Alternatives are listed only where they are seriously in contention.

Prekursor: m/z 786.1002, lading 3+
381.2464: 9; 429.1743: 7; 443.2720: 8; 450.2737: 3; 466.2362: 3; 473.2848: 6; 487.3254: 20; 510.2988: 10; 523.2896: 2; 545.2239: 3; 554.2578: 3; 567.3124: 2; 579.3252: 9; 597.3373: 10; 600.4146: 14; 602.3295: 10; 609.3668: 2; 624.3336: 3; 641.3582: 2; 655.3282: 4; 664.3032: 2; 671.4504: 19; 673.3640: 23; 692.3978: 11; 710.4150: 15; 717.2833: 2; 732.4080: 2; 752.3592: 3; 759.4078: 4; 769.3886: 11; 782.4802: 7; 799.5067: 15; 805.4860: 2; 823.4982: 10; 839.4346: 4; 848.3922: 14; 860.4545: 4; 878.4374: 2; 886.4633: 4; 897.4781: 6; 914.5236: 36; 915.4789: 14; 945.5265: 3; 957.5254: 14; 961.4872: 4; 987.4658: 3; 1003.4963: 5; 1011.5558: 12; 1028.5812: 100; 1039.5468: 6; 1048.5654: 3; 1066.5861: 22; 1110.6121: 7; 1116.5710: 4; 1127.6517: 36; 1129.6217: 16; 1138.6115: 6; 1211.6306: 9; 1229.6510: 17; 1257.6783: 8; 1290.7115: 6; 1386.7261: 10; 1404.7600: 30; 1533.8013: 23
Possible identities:
* IIDTPGLIEGGYVNDQAINIIK	0.99
Modified residues: none | Formula: C106H174N26O34 | Precursor error: +4.3 ppm | Share of listed intensity explained: 59% | Bonds covered: 11 of 21 | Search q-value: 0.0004 | Measured neutral mass: 2355.279 Da | Order not fixed by the main ion series: I1-T4, P5-L7, N14-D15, N19-K22
Fragment ions: 487.3254: y4, 600.4146: y5, 671.4504: y6, 799.5067: y7, 1028.5812: y9, 1127.6517: y10, 1290.7115: y11, 1404.7600: y13, 1533.8013: y14, 957.5254: y18^2, 710.4150: b7, 823.4982: b8, 1066.5861: b11, 1229.6510: b12, 782.4802: y7-NH3, 1011.5558: y9-NH3, 692.3978: b7-H2O, 805.4860: b8-H2O, 1048.5654: b11-H2O, 1211.6306: b12-H2O, 429.1743: int. NDQA, 510.2988: int. PGLIE

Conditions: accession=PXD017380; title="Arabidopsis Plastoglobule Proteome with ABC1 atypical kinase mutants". The specimen is from Arabidopsis thaliana. Recorded for this sample: strain: Col-0; time: 2.5 weeks growth; medium: soil, 16 hour photoperiod. The protease here was trypsin. The instrument used was Q Exactive.